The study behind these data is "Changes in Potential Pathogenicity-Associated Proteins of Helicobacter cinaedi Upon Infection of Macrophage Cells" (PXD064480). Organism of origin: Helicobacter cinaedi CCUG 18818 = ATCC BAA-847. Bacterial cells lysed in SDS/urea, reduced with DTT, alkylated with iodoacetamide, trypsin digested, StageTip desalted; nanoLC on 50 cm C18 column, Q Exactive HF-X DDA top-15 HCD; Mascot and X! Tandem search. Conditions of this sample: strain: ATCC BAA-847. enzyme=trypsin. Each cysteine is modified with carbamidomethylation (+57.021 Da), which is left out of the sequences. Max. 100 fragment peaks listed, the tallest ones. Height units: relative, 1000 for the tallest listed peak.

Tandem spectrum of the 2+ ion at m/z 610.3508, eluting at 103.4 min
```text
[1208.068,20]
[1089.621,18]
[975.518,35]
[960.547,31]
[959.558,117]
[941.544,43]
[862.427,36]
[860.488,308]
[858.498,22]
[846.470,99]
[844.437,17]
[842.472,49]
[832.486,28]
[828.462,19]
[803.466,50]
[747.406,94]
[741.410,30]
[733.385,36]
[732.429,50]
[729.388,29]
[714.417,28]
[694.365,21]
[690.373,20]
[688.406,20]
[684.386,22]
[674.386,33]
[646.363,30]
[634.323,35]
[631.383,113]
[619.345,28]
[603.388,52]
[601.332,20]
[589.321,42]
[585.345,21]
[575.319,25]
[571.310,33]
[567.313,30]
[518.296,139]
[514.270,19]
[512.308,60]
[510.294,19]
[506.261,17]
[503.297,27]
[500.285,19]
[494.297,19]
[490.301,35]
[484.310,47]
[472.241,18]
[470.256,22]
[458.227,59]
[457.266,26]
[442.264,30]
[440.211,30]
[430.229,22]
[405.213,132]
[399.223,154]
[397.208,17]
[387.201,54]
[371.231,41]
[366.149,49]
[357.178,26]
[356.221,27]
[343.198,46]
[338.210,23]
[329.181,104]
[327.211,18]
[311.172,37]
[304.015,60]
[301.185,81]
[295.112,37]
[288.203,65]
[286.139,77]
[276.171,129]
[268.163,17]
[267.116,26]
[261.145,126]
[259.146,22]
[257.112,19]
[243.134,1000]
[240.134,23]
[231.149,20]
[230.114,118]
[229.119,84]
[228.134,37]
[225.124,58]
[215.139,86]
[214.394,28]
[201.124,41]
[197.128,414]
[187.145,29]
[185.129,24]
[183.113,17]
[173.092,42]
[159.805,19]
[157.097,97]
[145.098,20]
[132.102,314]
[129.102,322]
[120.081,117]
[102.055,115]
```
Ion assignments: immonium E (102.055), immonium F (120.081), GV-CO internal (129.102), y1 (132.102), TA-CO internal (145.098), GV internal (157.097), TA internal (173.092), IT-CO internal (187.145), IT-H2O internal (197.128), VE-CO internal (201.124), IT internal (215.139), AGV internal (228.134), VE internal (229.119), TAG internal (230.114), y2-H2O (243.134), b2-NH3 (259.146), y2 (261.145), b2 (276.171), GVE internal (286.139), TAGV internal (329.181), EII-H2O internal (338.210), ITAG internal (343.198), EII internal (356.221), AGVE internal (357.178), KEI internal (371.231), b3-H2O (387.201), y4-H2O (399.223), b3 (405.213), EIIT internal (457.266), y5-H2O (470.256), KEII internal (484.310), a4 (490.301), b4-H2O (500.285), b4 (518.296), y6-H2O (571.310), y6 (589.321), a5 (603.388), b5 (631.383), y7-H2O (684.386), b6-H2O (714.417), b6 (732.429), b7 (803.466), b8-H2O (842.472), b8 (860.488), b9-H2O (941.544), b9 (959.558)
Candidate: FKEIITAGVEL (0.99)
Calculated mass: 1218.6860 Da
Mass error: +0.9 ppm
Intensity explained: 74%
Bonds covered: 9 of 10
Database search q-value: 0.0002
Protein match: Small ribosomal subunit protein uS17 (rpsQ, A0AAI8QGD4)
Position in protein: 78-88
Taxon: Helicobacter cinaedi
Observed mass: 1218.687 Da
Residues the ladder does not order: F1-K2